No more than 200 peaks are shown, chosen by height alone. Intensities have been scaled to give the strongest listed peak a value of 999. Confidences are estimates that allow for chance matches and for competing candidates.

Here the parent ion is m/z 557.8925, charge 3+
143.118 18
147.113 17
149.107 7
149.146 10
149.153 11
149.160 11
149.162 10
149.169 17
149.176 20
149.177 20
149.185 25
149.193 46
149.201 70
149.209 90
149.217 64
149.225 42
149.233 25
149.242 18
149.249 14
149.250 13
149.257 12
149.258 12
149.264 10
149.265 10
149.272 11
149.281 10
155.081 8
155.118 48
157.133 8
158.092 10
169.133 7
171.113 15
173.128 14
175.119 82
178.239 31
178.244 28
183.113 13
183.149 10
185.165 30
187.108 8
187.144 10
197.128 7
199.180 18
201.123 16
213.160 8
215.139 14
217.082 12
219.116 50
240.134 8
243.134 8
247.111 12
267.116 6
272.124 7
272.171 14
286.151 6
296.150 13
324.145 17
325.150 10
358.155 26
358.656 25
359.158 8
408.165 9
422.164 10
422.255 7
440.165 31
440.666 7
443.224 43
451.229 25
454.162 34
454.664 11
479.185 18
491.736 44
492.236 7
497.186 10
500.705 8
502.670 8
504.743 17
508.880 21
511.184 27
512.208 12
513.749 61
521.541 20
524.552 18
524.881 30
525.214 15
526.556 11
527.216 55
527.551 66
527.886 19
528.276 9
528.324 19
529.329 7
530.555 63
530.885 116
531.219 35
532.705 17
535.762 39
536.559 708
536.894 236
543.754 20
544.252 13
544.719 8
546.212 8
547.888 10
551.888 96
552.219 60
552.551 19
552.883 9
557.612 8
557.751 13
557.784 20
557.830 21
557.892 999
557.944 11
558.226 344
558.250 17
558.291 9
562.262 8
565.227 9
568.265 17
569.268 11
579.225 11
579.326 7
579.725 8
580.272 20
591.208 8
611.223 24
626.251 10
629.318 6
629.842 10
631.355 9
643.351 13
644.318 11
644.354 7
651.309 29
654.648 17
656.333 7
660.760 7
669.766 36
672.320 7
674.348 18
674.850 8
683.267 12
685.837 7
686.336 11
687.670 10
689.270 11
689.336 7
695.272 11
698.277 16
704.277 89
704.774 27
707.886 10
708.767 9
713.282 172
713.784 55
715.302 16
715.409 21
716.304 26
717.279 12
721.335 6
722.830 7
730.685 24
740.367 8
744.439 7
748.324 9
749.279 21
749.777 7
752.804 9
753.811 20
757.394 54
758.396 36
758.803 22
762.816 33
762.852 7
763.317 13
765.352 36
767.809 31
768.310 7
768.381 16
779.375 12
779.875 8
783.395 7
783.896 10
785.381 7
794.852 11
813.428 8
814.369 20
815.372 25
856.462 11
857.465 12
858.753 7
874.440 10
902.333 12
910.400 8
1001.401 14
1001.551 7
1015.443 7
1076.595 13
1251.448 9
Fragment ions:
y1+: 175.119
y3+: 451.229
y4+: 580.272
y5+: 651.309
y6+: 765.352
y9++: 544.719
y10++: 626.251
y11++: 669.766
y12++: 713.282
y13++: 762.816
y13+++: 508.880
b2+: 247.111
y1-NH3+: 158.092
y2-H2O+: 286.151
y4-H2O+: 562.262
y6-NH3+: 748.324
y11-H2O++: 660.760
y12-H2O++: 704.277
y13-H2O++: 753.811
b2-CH4SO+: 183.113
a2+: 219.116
precursor-CH4SO+++: 536.559
precursor-H2O+++: 551.888
precursor+++: 557.892
precursor-CH4SO+++ M+1: 536.894
precursor-H2O+++ M+1: 552.219
precursor-H2O+++ M+2: 552.551
precursor-H2O+++ M+3: 552.883
precursor+++ M+1: 558.226
y12-H2O++ M+1: 704.774
y12++ M+1: 713.784
y13++ M+1: 763.317
Ranked matches:
  M[Oxidation]VSSYVGENAEFER and a calcium ion in place of two protons (+37.947 Da), position not fixed by the fragments (very likely, 90%)
Species: Homo sapiens
Observed mass: 1670.656 Da

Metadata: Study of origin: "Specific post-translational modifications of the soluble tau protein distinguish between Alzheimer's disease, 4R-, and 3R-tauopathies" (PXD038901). The sample comes from Homo sapiens. The protease used was trypsin. Fragmentation was carried out by HCD, with Orbitrap Fusion Lumos as the instrument.